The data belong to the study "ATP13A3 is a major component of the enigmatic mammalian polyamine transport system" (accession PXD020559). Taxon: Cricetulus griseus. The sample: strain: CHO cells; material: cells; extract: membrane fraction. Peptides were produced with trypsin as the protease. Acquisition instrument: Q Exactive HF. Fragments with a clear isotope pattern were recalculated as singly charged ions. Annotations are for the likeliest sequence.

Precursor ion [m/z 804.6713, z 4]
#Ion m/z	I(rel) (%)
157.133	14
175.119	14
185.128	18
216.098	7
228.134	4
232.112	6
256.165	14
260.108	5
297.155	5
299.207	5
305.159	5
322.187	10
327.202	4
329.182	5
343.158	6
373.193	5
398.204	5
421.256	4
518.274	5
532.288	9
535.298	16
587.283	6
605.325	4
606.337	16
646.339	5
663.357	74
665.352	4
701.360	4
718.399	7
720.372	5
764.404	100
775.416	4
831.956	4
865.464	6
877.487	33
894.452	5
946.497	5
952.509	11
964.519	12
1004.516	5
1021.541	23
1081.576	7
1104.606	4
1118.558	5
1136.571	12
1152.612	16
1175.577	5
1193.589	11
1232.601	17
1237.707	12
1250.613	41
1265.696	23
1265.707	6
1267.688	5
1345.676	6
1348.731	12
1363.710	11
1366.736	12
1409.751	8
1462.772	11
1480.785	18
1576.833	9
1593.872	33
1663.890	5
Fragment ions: 157.133 (a2) | 175.119 (y1) | 185.128 (b2) | 216.098 (int. TN) | 228.134 (int. NL) | 232.112 (int. C(cam)V-CO) | 256.165 (b3) | 260.108 (int. C(cam)V) | 299.207 (a4) | 305.159 (y2-NH3) | 322.187 (y2) | 327.202 (b4) | 329.182 (int. ITN) | 343.158 (int. IGGD) | 373.193 (int. LC(cam)V) | 421.256 (y3) | 518.274 (y4-NH3) | 535.298 (y4) | 587.283 (b6-NH3) | 606.337 (y5) | 663.357 (y6) | 764.404 (y7) | 877.487 (y8) | 964.519 (y9) | 1004.516 (y10-NH3) | 1021.541 (y10) | 1118.558 (y11-H2O) | 1136.571 (y11) | 1152.612 (b11) | 1175.577 (y12-H2O) | 1193.589 (y12) | 1232.601 (y13-H2O) | 1237.707 (a12) | 1250.613 (y13) | 1265.696 (b12) | 1345.676 (y14-H2O) | 1348.731 (b13-H2O) | 1366.736 (b13) | 1462.772 (y15) | 1480.785 (b14) | 1576.833 (b15-NH3) | 1593.872 (b15)
Putative peptide: LAAAYNLLQHGITNLC(cam)VIGGDGSLTGANVFR [secure, 99%]
Modified residues: carbamidomethylation on C16 | Mass error: +0.1 ppm | Explained intensity: 84% | Stretches of unproven order: L1-A2, Y5-G11, V17-I18